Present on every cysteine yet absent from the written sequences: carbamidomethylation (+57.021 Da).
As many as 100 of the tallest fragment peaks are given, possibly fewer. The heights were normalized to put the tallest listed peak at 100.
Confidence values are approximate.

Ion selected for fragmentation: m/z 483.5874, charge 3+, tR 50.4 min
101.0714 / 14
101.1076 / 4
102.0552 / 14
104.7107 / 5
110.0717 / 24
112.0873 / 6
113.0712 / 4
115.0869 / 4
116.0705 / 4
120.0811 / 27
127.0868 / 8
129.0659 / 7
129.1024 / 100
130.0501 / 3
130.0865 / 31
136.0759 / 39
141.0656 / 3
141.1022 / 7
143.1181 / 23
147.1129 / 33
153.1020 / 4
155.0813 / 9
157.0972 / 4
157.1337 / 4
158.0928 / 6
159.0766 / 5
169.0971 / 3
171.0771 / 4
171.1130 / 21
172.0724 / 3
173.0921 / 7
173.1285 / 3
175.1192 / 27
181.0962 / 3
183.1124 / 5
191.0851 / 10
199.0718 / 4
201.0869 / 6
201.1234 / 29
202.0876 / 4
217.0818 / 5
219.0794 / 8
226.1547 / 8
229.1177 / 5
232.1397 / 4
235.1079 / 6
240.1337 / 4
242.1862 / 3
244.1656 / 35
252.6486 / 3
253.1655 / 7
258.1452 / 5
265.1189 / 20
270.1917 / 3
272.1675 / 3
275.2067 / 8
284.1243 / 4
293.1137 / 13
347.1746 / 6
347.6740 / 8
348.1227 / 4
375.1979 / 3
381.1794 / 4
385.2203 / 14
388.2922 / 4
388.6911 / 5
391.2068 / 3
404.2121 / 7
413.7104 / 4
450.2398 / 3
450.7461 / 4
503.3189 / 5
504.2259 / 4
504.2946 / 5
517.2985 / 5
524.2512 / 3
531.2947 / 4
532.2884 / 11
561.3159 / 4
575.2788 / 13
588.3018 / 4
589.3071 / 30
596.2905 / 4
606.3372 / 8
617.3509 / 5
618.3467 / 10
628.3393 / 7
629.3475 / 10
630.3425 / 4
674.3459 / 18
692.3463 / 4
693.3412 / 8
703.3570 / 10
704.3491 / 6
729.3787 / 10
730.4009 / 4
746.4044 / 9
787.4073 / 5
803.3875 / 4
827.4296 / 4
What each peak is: Q immonium = 101.0714, K immonium = 101.1076, R-NH3 immonium = 112.0873, F immonium = 120.0811, b2-NH3²⁺ = 127.0868, y1-H2O = 129.1024, y1-NH3 = 130.0865, y1 = 147.1129, b2-NH3 = 253.1655, b2 = 270.1917, y2 = 275.2067, b3 = 385.2203, y3 = 388.2922, y4 = 503.3189, a4 = 504.2946, b4 = 532.2884, a5 = 561.3159, b5 = 589.3071, y5 = 618.3467, b6 = 703.3570, y6-NH3 = 729.3787, y6 = 746.4044
What it could be:
1) LRDFGNQDDLKK (very high, 99%)
Modifications: none; Formula: C62H101N19O21; Calculated mass: 1447.7419 Da; Precursor error: -1.1 ppm; Matched intensity: 37%; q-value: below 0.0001; Protein match: sn-glycerol-3-phosphate-binding periplasmic protein UgpB (L490_3039, A0ABR4REG5); Protein's organism: Bordetella bronchiseptica; Order not shown by the fragments: L1-R2

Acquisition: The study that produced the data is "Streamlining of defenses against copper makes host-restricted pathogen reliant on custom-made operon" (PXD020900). organism=Bordetella bronchiseptica. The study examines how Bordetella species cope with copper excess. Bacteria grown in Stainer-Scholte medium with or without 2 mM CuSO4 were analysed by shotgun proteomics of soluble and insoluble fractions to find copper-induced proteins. Sample details: material: cells; medium: Stainer-Scholte medium. Protein digestion was performed with trypsin. The experiment used Q Exactive as its mass spectrometer.